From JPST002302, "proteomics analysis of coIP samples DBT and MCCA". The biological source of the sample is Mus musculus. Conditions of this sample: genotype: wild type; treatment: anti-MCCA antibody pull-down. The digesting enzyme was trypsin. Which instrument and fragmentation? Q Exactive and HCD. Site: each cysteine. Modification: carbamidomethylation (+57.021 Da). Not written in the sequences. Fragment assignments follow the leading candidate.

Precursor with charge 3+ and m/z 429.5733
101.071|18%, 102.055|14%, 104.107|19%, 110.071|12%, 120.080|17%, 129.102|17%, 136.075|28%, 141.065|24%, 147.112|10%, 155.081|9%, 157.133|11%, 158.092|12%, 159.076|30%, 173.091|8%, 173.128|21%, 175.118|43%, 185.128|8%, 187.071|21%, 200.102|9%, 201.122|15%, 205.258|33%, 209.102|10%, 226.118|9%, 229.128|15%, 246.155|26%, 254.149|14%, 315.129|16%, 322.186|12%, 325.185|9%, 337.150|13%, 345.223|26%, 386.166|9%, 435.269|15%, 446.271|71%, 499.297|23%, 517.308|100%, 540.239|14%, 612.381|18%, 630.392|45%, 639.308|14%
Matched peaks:
mz,ion
517.308,y5
446.271,y4
630.392,y6
175.118,y1
159.076,a2
246.155,y2
345.223,y3
499.297,y5-18
187.071,b2
173.128,int. TV-28
612.381,y6-18
101.071,Q immonium
315.129,b3
201.122,int. TV
229.128,y2-17
102.055,E immonium
639.308,b7-18
540.239,b6-18
158.092,y1-17
157.133,int. LA-28
155.081,int. AT-18
200.102,int. QA
386.166,b4
185.128,int. LA
173.091,int. AT
Possible sequences:
* GEQAATVLATVAR (99%)
Molecular formula: C54H95N17O19
Calculated mass: 1285.6990 Da
Error: -0.7 ppm
Intensity explained: 71%
Protein match: Methylcrotonoyl-CoA carboxylase beta chain, mitochondrial (Mccc2, Q3ULD5)
Position in protein: 475-487
Species: Mus musculus
Observed mass: 1285.698 Da
Termini: one end was not made by the enzyme